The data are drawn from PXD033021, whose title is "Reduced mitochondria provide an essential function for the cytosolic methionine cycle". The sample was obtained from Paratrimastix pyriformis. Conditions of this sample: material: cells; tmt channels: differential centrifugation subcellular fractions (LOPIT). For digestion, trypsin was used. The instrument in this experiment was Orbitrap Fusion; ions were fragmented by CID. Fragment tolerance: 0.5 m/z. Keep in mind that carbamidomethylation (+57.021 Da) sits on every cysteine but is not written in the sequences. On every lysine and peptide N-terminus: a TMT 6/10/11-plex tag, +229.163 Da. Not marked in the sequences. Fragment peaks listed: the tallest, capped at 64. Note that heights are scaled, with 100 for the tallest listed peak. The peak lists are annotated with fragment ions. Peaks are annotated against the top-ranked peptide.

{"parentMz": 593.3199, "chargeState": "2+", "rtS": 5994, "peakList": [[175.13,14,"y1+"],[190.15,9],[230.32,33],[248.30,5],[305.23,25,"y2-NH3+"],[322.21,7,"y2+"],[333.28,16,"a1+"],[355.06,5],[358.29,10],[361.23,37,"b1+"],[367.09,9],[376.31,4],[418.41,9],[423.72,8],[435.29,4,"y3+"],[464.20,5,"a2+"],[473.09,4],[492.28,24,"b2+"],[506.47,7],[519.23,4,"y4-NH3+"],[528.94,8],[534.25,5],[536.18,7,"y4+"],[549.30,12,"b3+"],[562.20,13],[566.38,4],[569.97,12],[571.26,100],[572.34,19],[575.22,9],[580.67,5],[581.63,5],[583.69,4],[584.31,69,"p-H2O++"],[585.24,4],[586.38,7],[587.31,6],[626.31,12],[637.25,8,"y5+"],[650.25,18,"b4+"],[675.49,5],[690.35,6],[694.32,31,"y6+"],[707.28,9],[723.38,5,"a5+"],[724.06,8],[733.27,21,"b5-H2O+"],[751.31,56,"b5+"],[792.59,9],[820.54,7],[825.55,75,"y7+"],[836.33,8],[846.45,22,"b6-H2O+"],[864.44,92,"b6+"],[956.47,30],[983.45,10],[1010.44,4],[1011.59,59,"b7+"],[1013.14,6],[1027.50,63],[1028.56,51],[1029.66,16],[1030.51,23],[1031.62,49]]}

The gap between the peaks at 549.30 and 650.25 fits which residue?
Observed difference: 100.95. Matching residue: threonine (T). Residue mass: 101.05.

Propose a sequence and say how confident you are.
* MMGTTLFR: firm